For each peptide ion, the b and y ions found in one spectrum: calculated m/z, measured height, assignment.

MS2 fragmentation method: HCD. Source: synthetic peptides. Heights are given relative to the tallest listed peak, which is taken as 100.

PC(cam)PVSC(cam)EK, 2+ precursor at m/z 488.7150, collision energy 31
147.113:11 = y1
258.091:45 = b2
360.173:6 = y6^2+
440.189:13 = y7^2+
523.218:15 = y4
622.286:5 = y5
719.339:100 = y6
879.370:15 = y7

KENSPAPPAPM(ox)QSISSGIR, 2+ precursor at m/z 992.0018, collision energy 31
175.119:15 = y1
258.145:7 = b2
345.224:5 = y3
372.188:9 = b3
432.257:5 = y4
459.220:28 = b4
519.289:16 = y5
546.279:3 = y10^2+
556.273:7 = b5
627.310:100 = b6
632.373:5 = y6
678.851:90 = y13^2+
719.405:6 = y7
724.362:13 = b7
762.896:8 = y15^2+
847.463:6 = y8
892.452:33 = b9
1091.551:35 = y10
1162.589:6 = y11
1259.641:20 = y12
1356.694:74 = y13
1427.731:6 = y14
1524.784:27 = y15
1611.816:3 = y16
1808.885:2 = b18

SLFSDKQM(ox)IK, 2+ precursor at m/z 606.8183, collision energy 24
147.113:11 = y1
201.123:30 = b2
260.197:4 = y2
348.192:9 = b3
407.232:3 = y3
433.226:9 = y7^2+
435.224:2 = b4
477.223:3 = b8^2+
506.760:100 = y8^2+
535.291:6 = y4
550.251:6 = b5
563.302:10 = y9^2+
663.386:12 = y5
778.413:11 = y6
806.404:4 = b7
865.445:36 = y7
953.440:7 = b8
1012.513:36 = y8
1066.524:9 = b9

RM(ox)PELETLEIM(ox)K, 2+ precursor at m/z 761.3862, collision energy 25
147.113:31 = y1
294.148:82 = y2
304.144:7 = b2
407.232:44 = y3
493.752:7 = b8^2+
530.239:7 = b4
536.275:13 = y4
558.274:47 = b9^2+
614.816:16 = b10^2+
688.333:5 = b11^2+
750.407:5 = y6
772.366:20 = b6
873.413:20 = b7
986.498:24 = b8
1115.540:100 = b9
1218.629:6 = y10
1228.624:73 = b10
1365.664:5 = y11
1375.660:25 = b11

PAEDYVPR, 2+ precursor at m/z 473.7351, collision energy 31
169.097:40 = b2
175.119:12 = y1
272.172:22 = y2
298.140:12 = b3
371.240:8 = y3
413.167:9 = b4
534.303:50 = y4
576.230:3 = b5
649.330:36 = y5
675.298:2 = b6
778.373:78 = y6
849.410:100 = y7

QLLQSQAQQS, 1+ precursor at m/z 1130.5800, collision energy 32
234.108:19 = y2
242.150:100 = b2
355.234:80 = b3
362.167:12 = y3
433.204:11 = y4
483.293:29 = b4
561.263:8 = y5
570.325:26 = b5
648.295:11 = y6
698.383:12 = b6
769.420:25 = b7
776.353:5 = y7
889.437:3 = y8
897.479:14 = b8
1025.537:5 = b9

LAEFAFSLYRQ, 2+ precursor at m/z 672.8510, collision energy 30
147.076:76 = y1
185.128:82 = b2
303.178:10 = y2
314.171:52 = b3
461.239:10 = b4
466.241:26 = y3
532.277:8 = b5
579.325:24 = y4
666.357:88 = y5
813.425:100 = y6
884.462:83 = y7
1031.531:57 = y8
1160.573:36 = y9
1231.611:15 = y10

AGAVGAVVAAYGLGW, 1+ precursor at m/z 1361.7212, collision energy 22
299.171:2 = b4
356.193:2 = b5
427.230:9 = b6
432.224:2 = y4
526.298:32 = b7
595.287:7 = y5
625.367:47 = b8
666.325:7 = y6
696.404:69 = b9
737.362:23 = y7
767.441:100 = b10
836.430:23 = y8
930.504:92 = b11
935.499:5 = y9
987.526:63 = b12
1006.536:1 = y10
1063.557:7 = y11
1100.610:78 = b13
1157.631:44 = b14
1162.625:2 = y12

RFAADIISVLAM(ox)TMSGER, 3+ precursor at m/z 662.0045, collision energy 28
175.119:32 = y1
361.183:24 = y3
394.227:8 = b7^2+
437.743:32 = b8^2+
448.215:36 = y4
487.277:12 = b9^2+
506.234:8 = y9^2+
543.819:36 = b10^2+
561.278:28 = b5
579.255:28 = y5
579.338:20 = b11^2+
652.855:8 = b12^2+
674.362:64 = b6
680.303:60 = y6
768.899:72 = b14^2+
787.446:36 = b7
874.478:60 = b8
898.376:100 = y8
973.547:84 = b9
1011.460:52 = y9
1086.631:12 = b10
1110.528:8 = y10
1157.668:12 = b11
1197.560:12 = y11

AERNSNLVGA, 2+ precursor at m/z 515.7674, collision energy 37
147.076:33 = y2
201.087:2 = b2
246.145:7 = y3
336.657:10 = b6^2+
357.188:4 = b3
393.199:7 = b7^2+
471.231:3 = b4
558.263:6 = b5
672.306:100 = b6
785.390:97 = b7
884.458:15 = b8
941.480:2 = b9